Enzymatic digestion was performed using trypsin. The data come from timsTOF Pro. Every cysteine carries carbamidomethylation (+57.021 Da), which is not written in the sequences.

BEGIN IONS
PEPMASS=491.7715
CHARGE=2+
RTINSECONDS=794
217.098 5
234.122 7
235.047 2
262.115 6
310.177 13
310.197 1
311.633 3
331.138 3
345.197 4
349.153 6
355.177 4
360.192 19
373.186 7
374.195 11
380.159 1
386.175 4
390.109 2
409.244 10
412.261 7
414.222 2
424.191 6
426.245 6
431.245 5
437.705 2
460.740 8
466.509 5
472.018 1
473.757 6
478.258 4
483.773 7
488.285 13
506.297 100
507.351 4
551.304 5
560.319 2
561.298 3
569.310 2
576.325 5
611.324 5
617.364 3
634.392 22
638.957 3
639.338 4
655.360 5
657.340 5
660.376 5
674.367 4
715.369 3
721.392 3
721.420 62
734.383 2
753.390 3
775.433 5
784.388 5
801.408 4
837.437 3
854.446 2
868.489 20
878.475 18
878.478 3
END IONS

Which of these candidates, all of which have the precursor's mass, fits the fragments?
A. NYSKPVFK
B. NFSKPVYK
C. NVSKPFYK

NFSKPVYK, option B.

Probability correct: 0.99
Explained peaks:
- y_4, 506.297
- y_6, 721.420
- y_5, 634.392
- y_7, 868.489
- PVY internal, 360.192
- y_4-H2O, 488.285
- y_2, 310.177
- y_3, 409.244
- a_2, 234.122
- y_7-NH3++, 426.245
- b_2, 262.115
- b_3, 349.153
- b_6-H2O, 655.360
- b_3-H2O, 331.138
- y_5-NH3, 617.364